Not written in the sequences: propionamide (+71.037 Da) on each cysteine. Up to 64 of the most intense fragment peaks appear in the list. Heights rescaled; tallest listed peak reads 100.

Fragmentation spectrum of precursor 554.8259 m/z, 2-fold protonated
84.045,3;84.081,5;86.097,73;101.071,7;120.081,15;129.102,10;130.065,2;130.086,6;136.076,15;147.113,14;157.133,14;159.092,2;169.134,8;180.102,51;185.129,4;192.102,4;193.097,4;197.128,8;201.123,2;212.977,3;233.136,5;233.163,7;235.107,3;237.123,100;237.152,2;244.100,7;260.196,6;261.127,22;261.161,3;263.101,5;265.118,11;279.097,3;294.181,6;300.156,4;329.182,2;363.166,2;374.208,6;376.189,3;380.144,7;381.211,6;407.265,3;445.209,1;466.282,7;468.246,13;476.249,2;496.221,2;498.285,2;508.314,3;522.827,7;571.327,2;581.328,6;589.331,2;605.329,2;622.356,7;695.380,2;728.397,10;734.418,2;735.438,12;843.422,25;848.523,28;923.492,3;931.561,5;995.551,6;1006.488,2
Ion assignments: 84.081 imm. K-NH3, 86.097 imm. L/I, 120.081 imm. F, 129.102 y1-H2O, 130.086 y1-NH3, 147.113 y1, 197.128 b2-CH4SO, 233.136 a2, 260.196 y2, 261.127 b2, 329.182 internal LNT, 363.166 internal NTF, 374.208 b3, 407.265 y3, 466.282 y8-CH4SO^2, 476.249 internal LNTF, 498.285 y8^2, 508.314 y4, 522.827 precursor-CH4SO^2, 605.329 y5-NH3, 622.356 y5, 735.438 y6, 848.523 y7, 931.561 y8-CH4SO, 995.551 y8
Best match: IM[Oxidation]LLNTFLK - near certain, 99%
Chemical formula: C52H89N11O13S
Calculated mass: 1107.6362 Da
Precursor error: +0.9 ppm
Cleavages seen: 8 of 8
Protein match: Arylacetamide deacetylase (AADAC, Q0P5B7)
Precursor neutral mass: 1107.637 Da
Order not fixed by the main ion series: none
Probably mixed in: TYDFLSSFK, 2+, precursor 554.27. Ions: 265.118 b2, 294.181 y2, 380.144 b3, 381.211 y3, 468.246 y4, 581.328 y5, 728.397 y6, 843.422 y7, 1006.488 y8

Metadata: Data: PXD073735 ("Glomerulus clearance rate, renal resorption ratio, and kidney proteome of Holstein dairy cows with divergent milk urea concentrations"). Source organism: Bos taurus. Sample conditions: strain: German Holstein; material: kidney cortex and medulla; medium: total mixed ration, 15% crude protein. The proteins underwent trypsin digestion. These spectra were measured on Q Exactive HF.